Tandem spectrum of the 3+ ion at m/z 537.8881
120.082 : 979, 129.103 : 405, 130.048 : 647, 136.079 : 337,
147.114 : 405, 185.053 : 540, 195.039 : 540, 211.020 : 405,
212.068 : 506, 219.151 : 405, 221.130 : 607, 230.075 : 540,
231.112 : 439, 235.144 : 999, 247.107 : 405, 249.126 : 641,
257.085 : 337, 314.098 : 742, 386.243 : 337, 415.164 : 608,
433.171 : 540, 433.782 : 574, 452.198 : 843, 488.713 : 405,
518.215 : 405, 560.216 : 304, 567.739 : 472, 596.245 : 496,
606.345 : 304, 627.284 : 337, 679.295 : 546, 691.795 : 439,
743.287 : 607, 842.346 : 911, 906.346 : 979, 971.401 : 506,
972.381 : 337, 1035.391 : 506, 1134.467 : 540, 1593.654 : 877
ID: DNTFVYM[+15.9949]C[+305.0682]GLK (very low)
Identified fragments:
120.08 → imm(F)
314.10 → b3-NH3
230.08 → b2
1134.47 → y7
1035.39 → y6
212.07 → b2-H2O
971.40 → y6-CH4SO
567.74 → y7++
691.80 → y9++
129.10 → y1-H2O
147.11 → y1

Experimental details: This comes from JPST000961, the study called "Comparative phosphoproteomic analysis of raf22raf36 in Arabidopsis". This one is from Arabidopsis thaliana. Digest: trypsin. Acquisition was done on TripleTOF 5600.